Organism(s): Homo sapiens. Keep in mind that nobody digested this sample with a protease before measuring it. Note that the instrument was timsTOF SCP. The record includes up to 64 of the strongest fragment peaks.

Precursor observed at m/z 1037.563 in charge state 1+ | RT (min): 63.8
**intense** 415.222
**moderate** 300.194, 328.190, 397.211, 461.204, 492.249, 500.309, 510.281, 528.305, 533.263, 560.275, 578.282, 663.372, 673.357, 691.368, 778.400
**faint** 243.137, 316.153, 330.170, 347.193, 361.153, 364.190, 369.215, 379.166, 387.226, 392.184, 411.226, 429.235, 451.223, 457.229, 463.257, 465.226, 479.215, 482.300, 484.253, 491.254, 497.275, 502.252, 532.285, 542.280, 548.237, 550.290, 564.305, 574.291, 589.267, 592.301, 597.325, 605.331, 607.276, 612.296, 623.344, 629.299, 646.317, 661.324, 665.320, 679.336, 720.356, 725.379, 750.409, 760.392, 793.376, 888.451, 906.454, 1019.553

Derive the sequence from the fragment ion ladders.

The precursor's neutral mass is 1036.556 Da, given m/z 1037.563 and charge 1+.

b series (read from the N-terminus; start 1.007, a proton):
b(n) 300.194: +299.187 = unidentified residues
b(n) 415.222: +115.028 = D
b(n) 528.305: +113.083 = L/I
b(n) 691.368: +163.063 = Y
b(n) 778.400: +87.032 = S
b(n) 906.454: +128.054 = Q
What remains between the final b ion and the whole peptide (MH+, less water)? 113.10 = L/I

Result: [299.187 Da]DLYSQL, incomplete where a mass is shown. Each L may be isoleucine.

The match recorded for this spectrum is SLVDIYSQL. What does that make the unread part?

299.187 = SLV (calculated 299.185)
Whole peptide: calculated 1036.544 Da, measured 1036.556.

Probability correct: 99%
What each peak is:
* 415.222 = b4
* 528.305 = b5
* 500.309 = a5
* 397.211 = b4-H2O
* 691.368 = b6
* 328.190 = LVD internal
* 673.357 = b6-H2O
* 778.400 = b7
* 300.194 = b3
* 492.249 = y4-H2O
* 663.372 = a6
* 479.215 = DIYS internal
* 347.193 = y3
* 379.166 = YSQ internal
* 760.392 = b7-H2O
* 392.184 = DIY internal
* 361.153 = YSQ-H2O internal
* 364.190 = IYS internal
* 888.451 = b8-H2O
* 623.344 = y5
* 605.331 = y5-H2O
* 906.454 = b8
* 387.226 = a4
* 491.254 = VDIY internal
* 750.409 = a7
* 720.356 = y6-H2O
* 1019.553 = prec-H2O